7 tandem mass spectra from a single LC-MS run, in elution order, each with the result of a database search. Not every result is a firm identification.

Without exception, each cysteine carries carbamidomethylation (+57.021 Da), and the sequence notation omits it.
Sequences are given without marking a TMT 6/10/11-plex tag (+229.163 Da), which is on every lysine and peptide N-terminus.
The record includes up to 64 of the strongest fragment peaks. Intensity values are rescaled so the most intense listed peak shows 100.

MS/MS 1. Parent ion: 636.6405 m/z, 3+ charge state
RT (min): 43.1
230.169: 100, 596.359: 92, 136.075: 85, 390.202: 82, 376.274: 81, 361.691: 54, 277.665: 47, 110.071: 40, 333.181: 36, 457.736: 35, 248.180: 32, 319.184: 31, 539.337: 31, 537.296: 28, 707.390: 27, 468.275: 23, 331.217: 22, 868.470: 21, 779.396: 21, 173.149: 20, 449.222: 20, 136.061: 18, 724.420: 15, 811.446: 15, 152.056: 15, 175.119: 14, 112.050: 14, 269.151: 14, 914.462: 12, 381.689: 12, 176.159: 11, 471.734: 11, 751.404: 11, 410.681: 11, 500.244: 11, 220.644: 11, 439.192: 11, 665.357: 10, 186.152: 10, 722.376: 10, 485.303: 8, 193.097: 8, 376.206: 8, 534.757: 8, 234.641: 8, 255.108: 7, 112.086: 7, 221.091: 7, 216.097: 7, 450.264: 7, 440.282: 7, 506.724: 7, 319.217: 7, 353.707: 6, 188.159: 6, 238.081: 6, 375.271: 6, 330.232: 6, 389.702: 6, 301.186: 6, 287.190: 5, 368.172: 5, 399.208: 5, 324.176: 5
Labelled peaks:
mz,ion
376.274,y1 +K
539.337,y2 +Y
596.359,y3 +G
724.420,y4 +Q
811.446,y5 +S
868.470,y6 +G
331.217,b1 +T
468.275,b2 +H
234.641,b2²⁺
410.681,b5²⁺ +S(+79.97)QG
439.192,b6²⁺ +G
707.390,y4-NH3
450.264,b2-H2O
537.296,b3-H3PO4
269.151,b3-H3PO4²⁺
665.357,b4-H3PO4
333.181,b4-H3PO4²⁺
722.376,b5-H3PO4
361.691,b5-H3PO4²⁺
779.396,b6-H3PO4
390.202,b6-H3PO4²⁺
471.734,b7-H3PO4²⁺
500.244,b8-H3PO4²⁺
440.282,a2
193.097,internal GY-CO
216.097,internal SQ
221.091,internal GY
110.071,immonium H
136.075,immonium Y
230.169,tag ion
Candidates: {"THS(+79.97)QGGYGSQGYK": "secure"}
Share of listed intensity explained: 68%

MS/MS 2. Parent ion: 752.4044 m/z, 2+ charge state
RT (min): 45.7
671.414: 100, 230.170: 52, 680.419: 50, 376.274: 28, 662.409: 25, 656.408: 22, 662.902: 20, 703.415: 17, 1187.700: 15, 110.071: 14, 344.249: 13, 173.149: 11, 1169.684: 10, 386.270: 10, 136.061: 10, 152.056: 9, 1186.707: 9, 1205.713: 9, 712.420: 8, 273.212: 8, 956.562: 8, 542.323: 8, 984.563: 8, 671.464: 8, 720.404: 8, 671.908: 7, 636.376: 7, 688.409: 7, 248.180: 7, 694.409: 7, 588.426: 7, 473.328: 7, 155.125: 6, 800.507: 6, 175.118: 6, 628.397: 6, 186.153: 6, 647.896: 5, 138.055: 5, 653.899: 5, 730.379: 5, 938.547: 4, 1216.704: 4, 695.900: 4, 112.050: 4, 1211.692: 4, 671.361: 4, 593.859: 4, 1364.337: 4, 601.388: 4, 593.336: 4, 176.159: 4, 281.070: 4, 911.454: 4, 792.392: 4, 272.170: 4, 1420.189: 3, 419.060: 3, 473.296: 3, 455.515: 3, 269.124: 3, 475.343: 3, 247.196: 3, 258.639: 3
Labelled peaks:
mz,ion
376.274,y1 +K
475.343,y2 +V
588.426,y3 +L
386.270,b1 +R
671.464,y4-CH4SO
800.507,y5-CH4SO
542.323,b3-H3PO4
671.361,b4-H3PO4
703.415,p-H3PO4²⁺
720.404,p-CH4SO²⁺
230.170,tag ion
Candidates: {"RSS(+79.97)EM(+15.99)LVK": "favoured", "RS(+79.97)SEM(+15.99)LVK": "outside chance"}

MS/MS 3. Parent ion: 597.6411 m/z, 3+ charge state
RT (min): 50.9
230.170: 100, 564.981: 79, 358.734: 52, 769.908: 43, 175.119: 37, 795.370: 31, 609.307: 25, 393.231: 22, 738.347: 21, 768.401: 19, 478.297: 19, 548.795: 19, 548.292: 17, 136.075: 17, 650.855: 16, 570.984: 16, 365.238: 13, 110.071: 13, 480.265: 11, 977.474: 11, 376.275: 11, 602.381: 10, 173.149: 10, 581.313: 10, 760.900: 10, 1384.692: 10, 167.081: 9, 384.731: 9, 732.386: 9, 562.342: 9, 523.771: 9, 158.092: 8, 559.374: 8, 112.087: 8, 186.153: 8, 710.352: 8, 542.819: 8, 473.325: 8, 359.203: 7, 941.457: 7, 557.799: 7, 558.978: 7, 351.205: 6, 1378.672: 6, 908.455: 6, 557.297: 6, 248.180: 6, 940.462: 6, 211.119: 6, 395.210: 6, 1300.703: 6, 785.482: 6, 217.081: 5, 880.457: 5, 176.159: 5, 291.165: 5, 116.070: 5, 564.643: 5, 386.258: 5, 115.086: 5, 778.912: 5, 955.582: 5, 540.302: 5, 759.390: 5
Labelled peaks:
mz,ion
175.119,y1 +R
358.734,y4²⁺ +PSK
393.231,b1 +Y
480.265,b2 +S
609.307,b3 +E
738.347,b4 +E
795.370,b5 +G
908.455,b6 +L
158.092,y1-NH3
602.381,y3-NH3
785.482,y5-H3PO4
955.582,y7-H3PO4
478.297,y7-H3PO4²⁺
542.819,y8-H3PO4²⁺
1300.703,y10-H3PO4
650.855,y10-H3PO4²⁺
977.474,b7-H3PO4
365.238,a1
581.313,a3
710.352,a4
880.457,a6
564.981,p-H3PO4³⁺
217.081,internal SE
112.087,immonium R-NH3
136.075,immonium Y
230.170,tag ion
Candidates: {"YSEEGLS(+79.97)PSKR": "secure"}
Share of listed intensity explained: 61%; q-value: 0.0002

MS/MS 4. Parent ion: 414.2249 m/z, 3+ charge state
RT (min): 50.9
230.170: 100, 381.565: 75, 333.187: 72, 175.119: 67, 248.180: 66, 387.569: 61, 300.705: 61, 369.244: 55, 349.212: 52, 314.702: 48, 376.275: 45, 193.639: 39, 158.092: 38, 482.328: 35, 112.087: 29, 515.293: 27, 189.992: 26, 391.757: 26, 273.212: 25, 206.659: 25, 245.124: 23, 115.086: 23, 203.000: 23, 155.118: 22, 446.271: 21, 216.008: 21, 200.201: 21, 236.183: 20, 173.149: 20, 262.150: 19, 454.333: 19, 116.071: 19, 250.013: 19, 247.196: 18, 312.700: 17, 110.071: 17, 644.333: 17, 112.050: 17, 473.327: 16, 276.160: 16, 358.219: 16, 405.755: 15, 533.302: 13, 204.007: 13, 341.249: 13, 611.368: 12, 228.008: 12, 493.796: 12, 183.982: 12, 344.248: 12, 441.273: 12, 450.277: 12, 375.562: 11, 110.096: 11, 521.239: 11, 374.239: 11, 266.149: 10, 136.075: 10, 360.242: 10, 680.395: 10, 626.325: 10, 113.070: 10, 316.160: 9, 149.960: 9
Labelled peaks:
mz,ion
175.119,y1 +R
262.150,y2 +S
333.187,y3 +A
446.271,y4 +L
193.639,b1²⁺ +R
314.702,b3²⁺ +LE
158.092,y1-NH3
245.124,y2-NH3
316.160,y3-NH3
515.293,y5-H3PO4
644.333,y6-H3PO4
482.328,b2-NH3
611.368,b3-NH3
349.212,b4-H3PO4²⁺
405.755,b5-H3PO4²⁺
441.273,b6-H3PO4²⁺
381.565,p-H3PO4³⁺
112.087,immonium R-NH3
230.170,tag ion
Candidates: {"RLES(+79.97)LASR": "secure"}
Share of listed intensity explained: 43%; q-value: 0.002

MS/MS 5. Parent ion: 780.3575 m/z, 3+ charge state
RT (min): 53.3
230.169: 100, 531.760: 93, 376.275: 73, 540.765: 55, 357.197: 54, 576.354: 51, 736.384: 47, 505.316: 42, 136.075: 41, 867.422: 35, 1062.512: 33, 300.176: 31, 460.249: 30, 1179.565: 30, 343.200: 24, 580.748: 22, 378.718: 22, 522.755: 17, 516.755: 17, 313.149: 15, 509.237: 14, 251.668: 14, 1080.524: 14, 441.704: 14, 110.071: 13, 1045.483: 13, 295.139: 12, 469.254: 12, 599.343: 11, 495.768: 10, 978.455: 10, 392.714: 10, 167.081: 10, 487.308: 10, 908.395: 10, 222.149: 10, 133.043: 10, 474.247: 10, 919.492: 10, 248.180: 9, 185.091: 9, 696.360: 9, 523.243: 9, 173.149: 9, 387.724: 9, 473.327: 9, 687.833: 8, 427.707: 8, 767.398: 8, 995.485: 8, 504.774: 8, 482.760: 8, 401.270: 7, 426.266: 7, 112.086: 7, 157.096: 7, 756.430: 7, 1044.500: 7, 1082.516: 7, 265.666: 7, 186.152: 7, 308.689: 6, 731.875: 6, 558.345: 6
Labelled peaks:
mz,ion
376.275,y1 +K
505.316,y2 +E
576.354,y3 +A
736.384,y4 +C
867.422,y5 +M
995.485,y6 +Q
1082.516,y7 +S
1179.565,y8 +P
222.149,b2²⁺ +GR
265.666,b3²⁺ +S
441.704,b6²⁺ +S(+79.97)NA
580.748,b8²⁺ +YD
487.308,y2-H2O
558.345,y3-H2O
978.455,y6-NH3
426.266,b2-NH3
599.343,b4-H3PO4
300.176,b4-H3PO4²⁺
357.197,b5-H3PO4²⁺
392.714,b6-H3PO4²⁺
474.247,b7-H3PO4²⁺
1062.512,b8-H3PO4
531.760,b8-H3PO4²⁺
687.833,b11-H3PO4²⁺
157.096,internal PS-CO
167.081,internal PS-H2O
185.091,internal PS
295.139,internal PSQ-H2O
313.149,internal PSQ
112.086,immonium R-NH3
133.043,immonium C(cam)
136.075,immonium Y
230.169,tag ion
Candidates: {"GRSS(+79.97)NAYDPSQMCAEK": "probable", "GRS(+79.97)SNAYDPSQMCAEK": "outside chance"}
Share of listed intensity explained: 68%; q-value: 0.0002

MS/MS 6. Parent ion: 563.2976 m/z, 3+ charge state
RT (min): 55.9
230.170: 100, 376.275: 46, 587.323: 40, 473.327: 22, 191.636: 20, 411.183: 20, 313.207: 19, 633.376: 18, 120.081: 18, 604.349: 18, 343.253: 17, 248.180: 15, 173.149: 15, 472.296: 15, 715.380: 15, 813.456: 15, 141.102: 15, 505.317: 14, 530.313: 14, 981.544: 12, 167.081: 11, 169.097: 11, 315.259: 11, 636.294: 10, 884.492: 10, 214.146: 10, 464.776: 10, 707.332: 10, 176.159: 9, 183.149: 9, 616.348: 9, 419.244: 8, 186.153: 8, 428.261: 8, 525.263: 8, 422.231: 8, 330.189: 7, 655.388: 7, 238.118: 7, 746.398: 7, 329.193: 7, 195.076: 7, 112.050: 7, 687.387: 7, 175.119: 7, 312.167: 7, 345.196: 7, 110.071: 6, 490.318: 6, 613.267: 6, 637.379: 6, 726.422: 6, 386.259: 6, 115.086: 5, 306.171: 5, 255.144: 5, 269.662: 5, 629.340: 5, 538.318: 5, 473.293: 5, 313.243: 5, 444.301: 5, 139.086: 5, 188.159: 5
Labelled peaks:
mz,ion
175.119,y1 +R
329.193,y3 +GP
428.261,y4 +V
655.388,y6 +NL
726.422,y7 +A
813.456,y8 +S
884.492,y9 +A
981.544,y10 +P
411.183,b1 +T(+79.97)
636.294,b3 +PQ
707.332,b4 +A
255.144,y2-NH3
312.167,y3-NH3
538.318,b3-H3PO4
230.170,tag ion
Candidates: {"T(+79.97)PQAPASANLVGPR": "secure"}
Share of listed intensity explained: 29%; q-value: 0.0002

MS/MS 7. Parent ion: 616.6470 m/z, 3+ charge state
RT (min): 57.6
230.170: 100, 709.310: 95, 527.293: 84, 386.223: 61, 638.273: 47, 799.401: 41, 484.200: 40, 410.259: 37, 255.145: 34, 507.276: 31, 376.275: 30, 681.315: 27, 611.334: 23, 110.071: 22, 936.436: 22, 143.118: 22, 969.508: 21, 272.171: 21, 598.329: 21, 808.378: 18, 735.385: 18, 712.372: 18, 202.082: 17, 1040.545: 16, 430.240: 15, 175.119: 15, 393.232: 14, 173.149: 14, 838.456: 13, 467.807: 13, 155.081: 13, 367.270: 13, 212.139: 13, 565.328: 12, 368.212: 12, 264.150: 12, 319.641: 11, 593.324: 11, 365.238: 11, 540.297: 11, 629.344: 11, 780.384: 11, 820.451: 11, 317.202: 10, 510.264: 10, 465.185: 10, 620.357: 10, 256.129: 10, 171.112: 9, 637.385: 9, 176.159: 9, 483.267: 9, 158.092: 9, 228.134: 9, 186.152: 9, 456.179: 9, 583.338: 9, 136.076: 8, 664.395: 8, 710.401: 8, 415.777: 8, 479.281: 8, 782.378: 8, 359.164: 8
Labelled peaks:
mz,ion
175.119,y1 +R
272.171,y2 +P
430.240,y4 +GT
527.293,y5 +P
264.150,y5²⁺
598.329,y6 +A
712.372,y7 +N
799.401,y8 +S
969.508,y10 +GL
1040.545,y11 +A
317.202,b1 +S
484.200,b2 +S(+79.97)
638.273,b4 +PG
709.310,b5 +A
808.378,b6 +V
936.436,b8 +AG
158.092,y1-NH3
255.145,y2-NH3
510.264,y5-NH3
782.378,y8-NH3
386.223,b2-H3PO4
540.297,b4-H3PO4
611.334,b5-H3PO4
710.401,b6-H3PO4
838.456,b8-H3PO4
681.315,a5
780.384,a6
143.118,internal AV-CO
155.081,internal PG
171.112,internal AV
202.082,internal SN
228.134,internal GAV
256.129,internal PGT
230.170,tag ion
Candidates: {"SS(+79.97)PGAVAGLSNAPGTPR": "secure"}
Share of listed intensity explained: 69%; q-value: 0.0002

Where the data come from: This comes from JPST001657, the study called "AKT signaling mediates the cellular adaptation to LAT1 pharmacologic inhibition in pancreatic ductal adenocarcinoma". The sample analysed here came from Homo sapiens. Peptides were produced with trypsin as the protease. The experiment used Q Exactive as its mass spectrometer.